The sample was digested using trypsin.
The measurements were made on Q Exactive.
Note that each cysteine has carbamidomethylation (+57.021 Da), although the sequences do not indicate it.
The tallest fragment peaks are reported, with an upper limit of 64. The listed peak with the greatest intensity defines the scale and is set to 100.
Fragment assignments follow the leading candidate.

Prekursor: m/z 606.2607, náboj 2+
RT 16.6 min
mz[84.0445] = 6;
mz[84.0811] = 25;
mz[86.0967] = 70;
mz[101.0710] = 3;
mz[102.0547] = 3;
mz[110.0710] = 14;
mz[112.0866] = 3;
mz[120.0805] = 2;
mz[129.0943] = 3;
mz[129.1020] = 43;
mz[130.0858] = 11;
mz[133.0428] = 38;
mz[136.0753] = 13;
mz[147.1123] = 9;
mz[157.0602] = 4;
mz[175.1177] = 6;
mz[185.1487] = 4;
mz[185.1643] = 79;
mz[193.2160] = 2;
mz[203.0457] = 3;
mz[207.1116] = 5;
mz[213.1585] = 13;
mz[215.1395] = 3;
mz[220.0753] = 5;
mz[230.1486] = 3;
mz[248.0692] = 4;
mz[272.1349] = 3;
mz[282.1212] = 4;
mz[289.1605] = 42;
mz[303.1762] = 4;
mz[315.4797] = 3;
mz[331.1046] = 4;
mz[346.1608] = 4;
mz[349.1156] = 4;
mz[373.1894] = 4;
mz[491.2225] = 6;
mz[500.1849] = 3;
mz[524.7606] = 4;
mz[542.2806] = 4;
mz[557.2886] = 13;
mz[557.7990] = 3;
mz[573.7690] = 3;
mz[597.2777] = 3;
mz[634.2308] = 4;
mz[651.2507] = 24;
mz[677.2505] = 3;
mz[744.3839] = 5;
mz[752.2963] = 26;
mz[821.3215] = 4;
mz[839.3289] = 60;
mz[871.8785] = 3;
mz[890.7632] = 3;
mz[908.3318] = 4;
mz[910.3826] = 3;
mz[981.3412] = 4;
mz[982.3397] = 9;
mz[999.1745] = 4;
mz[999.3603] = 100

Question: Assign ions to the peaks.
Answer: 86.10 = imm. L/I, 112.09 = imm. R-NH3, 133.04 = imm. C(cam), 175.12 = y1, 185.16 = a2, 213.16 = b2, 220.08 = internal-CS-CO, 248.07 = internal-CS, 272.13 = y2-NH3, 289.16 = y2, 331.10 = internal-CST-H2O, 349.12 = internal-CST, 373.19 = b3, 491.22 = y4, 500.18 = y8(2+), 634.23 = y5-NH3, 651.25 = y5, 752.30 = y6, 821.32 = y7-H2O, 839.33 = y7, 981.34 = y8-H2O, 982.34 = y8-NH3, 999.36 = y8

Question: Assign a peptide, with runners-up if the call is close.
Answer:
1. VICSTCSDNR: 99%

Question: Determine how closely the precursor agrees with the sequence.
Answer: The computed m/z is 606.2608; the error is therefore -0.2 ppm.

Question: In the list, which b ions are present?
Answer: b2 and b3.